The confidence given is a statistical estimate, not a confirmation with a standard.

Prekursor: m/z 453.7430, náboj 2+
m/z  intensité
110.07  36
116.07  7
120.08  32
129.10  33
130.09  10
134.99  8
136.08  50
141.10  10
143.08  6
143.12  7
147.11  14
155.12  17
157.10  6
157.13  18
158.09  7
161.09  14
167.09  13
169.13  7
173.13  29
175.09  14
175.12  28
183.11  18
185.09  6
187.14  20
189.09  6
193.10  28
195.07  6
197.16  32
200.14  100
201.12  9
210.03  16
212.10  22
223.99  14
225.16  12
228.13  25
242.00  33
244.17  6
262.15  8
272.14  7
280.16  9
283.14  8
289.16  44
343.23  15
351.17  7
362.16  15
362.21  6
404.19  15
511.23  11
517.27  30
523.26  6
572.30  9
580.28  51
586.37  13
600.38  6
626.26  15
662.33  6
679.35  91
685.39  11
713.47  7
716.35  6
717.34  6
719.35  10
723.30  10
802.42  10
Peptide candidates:
1. NIVGFNSR [99%]
Chemical formula: C39H63N13O12
Precursor error: -0.5 ppm
Intensity explained: 31%
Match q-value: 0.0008
Source protein: Apolipophorin (GEV33_014302, A0A8J6LD42)
Location: 3239-3246
Taxon: Tenebrio molitor
Order not shown by the fragments: N1-I2, F5-N6
Labelled peaks:
120.08	immonium F
158.09	y1-NH3+
175.12	y1+
200.14	a2+
228.13	b2+
262.15	y2+
523.26	y4+
580.28	y5+
662.33	y6-NH3+
679.35	y6+

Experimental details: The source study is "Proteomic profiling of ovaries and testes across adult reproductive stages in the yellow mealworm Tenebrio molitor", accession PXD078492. Sample from Tenebrio molitor. Sample conditions: material: ovary; time: 1 days post-eclosion. Proteolysis was carried out with trypsin. The fragmentation method was HCD, and the measurements were made on Q Exactive HF.